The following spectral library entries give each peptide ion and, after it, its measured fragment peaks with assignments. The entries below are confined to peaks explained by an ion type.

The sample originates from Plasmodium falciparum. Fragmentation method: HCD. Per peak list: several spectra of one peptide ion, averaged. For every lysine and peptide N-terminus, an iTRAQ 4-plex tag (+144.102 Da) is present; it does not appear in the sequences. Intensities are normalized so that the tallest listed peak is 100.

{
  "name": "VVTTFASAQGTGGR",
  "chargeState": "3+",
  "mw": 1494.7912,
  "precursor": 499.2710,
  "mzs": [131.08, 141.07, 145.11, 158.09, 159.08, 175.12, 200.10, 215.11, 216.18, 232.14, 244.18, 272.14, 279.14, 289.16, 343.25, 373.18, 390.21, 426.28, 429.22, 430.20, 444.30, 447.23, 527.33, 545.34, 557.28, 558.26, 575.29, 646.33, 664.42, 674.40, 692.41, 716.34, 733.36, 763.45, 804.40, 832.47],
  "intensities": [19, 10, 26, 19, 18, 23, 8, 10, 9, 7, 25, 14, 20, 20, 25, 5, 17, 26, 8, 8, 19, 100, 70, 42, 11, 36, 47, 21, 6, 28, 16, 6, 26, 13, 8, 13],
  "label": ["internal AS-CO", "internal AS-H2O", "intact tag", "y1-NH3", "internal AS", "y1", "internal AQ", "y2-NH3", "a1", "y2", "b1", "y3-NH3", "y6-H2O^2", "y3", "b2", "y4-NH3", "y4", "b3-H2O", "y5-H2O", "y5-NH3", "b3", "y5", "b4-H2O", "b4", "y6-H2O", "y6-NH3", "y6", "y7", "a5", "b5-H2O", "b5", "y8-NH3", "y8", "b6", "y9", "b7-H2O"]
}
Assignment confidence: very high

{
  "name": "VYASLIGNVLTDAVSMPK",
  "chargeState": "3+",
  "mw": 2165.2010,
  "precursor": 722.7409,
  "mzs": [136.08, 143.12, 145.11, 171.11, 172.07, 186.12, 187.11, 197.13, 201.12, 215.14, 217.08, 240.13, 244.18, 258.15, 271.14, 285.16, 286.14, 288.12, 291.22, 312.16, 330.17, 370.26, 388.27, 407.24, 478.28, 519.31, 547.30, 565.31, 606.34, 650.40, 660.39, 678.40, 705.41, 776.45, 791.48, 848.50, 891.47, 934.55, 962.55, 992.52, 1061.61, 1105.61],
  "intensities": [9, 2, 9, 2, 5, 2, 2, 3, 2, 4, 5, 2, 3, 2, 3, 4, 2, 4, 30, 3, 2, 3, 100, 3, 12, 10, 12, 15, 21, 3, 27, 25, 10, 5, 15, 11, 4, 3, 17, 5, 8, 2],
  "label": ["imm(Y)", "internal IG-CO", "intact tag", "internal IG", "internal GN", "y2-NH3^2", "internal VS", "internal LT-H2O", "internal SL", "internal LT", "internal TD", "internal AVS-H2O", "b1", "internal AVS", "internal GNV", "internal IGN", "internal DAV", "internal TDA", "y1", "internal LTD-H2O", "internal LTD", "y2-H2O", "y2", "b2", "b3", "y3", "b4-H2O", "b4", "y4", "a5", "b5-H2O", "b5", "y5", "y6", "b6", "b7", "y7", "a8", "b8", "y8", "b9", "y9"]
}
Assignment confidence: very high

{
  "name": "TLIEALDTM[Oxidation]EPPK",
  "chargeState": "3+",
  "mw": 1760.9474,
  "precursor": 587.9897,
  "mzs": [102.06, 145.11, 194.64, 199.07, 201.12, 217.08, 218.16, 229.12, 243.16, 246.16, 249.09, 259.08, 277.09, 291.22, 359.24, 378.14, 388.27, 444.33, 467.31, 472.33, 485.32, 596.36, 601.37, 614.37, 654.40, 672.41, 785.49, 900.52, 983.56],
  "intensities": [9, 22, 6, 6, 10, 5, 5, 8, 30, 11, 10, 6, 8, 100, 23, 4, 79, 9, 4, 22, 73, 18, 33, 3, 4, 46, 9, 13, 5],
  "label": ["imm(E)", "intact tag", "y2^2", "internal DT-H2O", "internal LD-CO", "internal DT", "a1", "internal LD", "y3^2", "b1", "internal TM[Oxidation]", "internal M[Oxidation]E-H2O", "internal M[Oxidation]E", "y1", "b2", "internal TM[Oxidation]E", "y2", "a3", "y3-H2O", "b3", "y3", "y4-H2O", "b4", "y4", "b5-H2O", "b5", "b6", "b7", "b8-H2O"]
}
Assignment confidence: very high

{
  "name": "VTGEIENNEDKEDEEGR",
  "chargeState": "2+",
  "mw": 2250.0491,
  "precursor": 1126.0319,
  "mzs": [145.11, 175.12, 232.14, 244.18, 361.18, 402.24, 490.22, 503.29, 517.27, 531.29, 605.25, 616.38, 644.37, 734.29, 773.42, 860.89, 887.45, 1006.49],
  "intensities": [24, 11, 22, 20, 20, 16, 62, 17, 5, 100, 24, 9, 34, 10, 24, 6, 7, 47],
  "label": ["intact tag", "y1", "y2", "b1", "y3", "b3", "y4", "a4", "internal EDK", "b4", "y5", "a5", "b5", "y6", "b6", "y13^2", "b7", "y7"]
}
Assignment confidence: very high

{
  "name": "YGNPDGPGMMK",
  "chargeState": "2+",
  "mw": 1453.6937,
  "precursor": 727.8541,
  "mzs": [145.11, 212.10, 213.09, 280.18, 291.22, 308.17, 422.26, 451.24, 479.24, 553.29, 576.29, 610.32, 691.32, 707.37, 718.85, 748.34, 764.39, 879.42, 902.41, 958.46, 976.47, 1147.53],
  "intensities": [18, 3, 2, 5, 49, 10, 40, 25, 98, 12, 19, 7, 49, 28, 12, 7, 100, 8, 6, 6, 41, 6],
  "label": ["intact tag", "internal NP", "internal PD", "a1", "y1", "b1", "y2", "a3", "b3", "y3", "b4", "y4", "b5", "y5", "prec-H2O^2", "b6", "y6", "y7", "b8", "y8-H2O", "y8", "y10"]
}
Assignment confidence: very high

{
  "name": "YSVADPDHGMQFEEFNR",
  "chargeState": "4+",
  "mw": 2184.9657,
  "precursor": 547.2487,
  "mzs": [110.07, 136.08, 145.11, 175.12, 187.07, 249.12, 272.14, 277.12, 289.16, 308.17, 350.15, 395.21, 407.17, 419.20, 436.23, 476.26, 494.27, 515.24, 538.21, 542.75, 543.75, 565.27, 565.31, 609.27, 666.27, 673.30, 676.31, 694.32, 841.38, 892.42],
  "intensities": [27, 30, 17, 31, 7, 9, 19, 10, 19, 12, 9, 16, 11, 9, 62, 7, 34, 21, 9, 7, 100, 97, 12, 35, 15, 71, 24, 46, 13, 18],
  "label": ["imm(H)", "imm(Y)", "intact tag", "y1", "internal AD", "internal FE-CO", "y2-NH3", "internal FE", "y2", "b1", "internal PDH", "b2", "internal PDHG", "y3-NH3", "y3", "b3-H2O", "b3", "b8^2", "internal PDHGM", "prec-H2O^4", "b9^2", "y4", "b4", "b10^2", "internal PDHGMQ", "b11^2", "y5-H2O", "y5", "y6", "b7"]
}
Assignment confidence: very high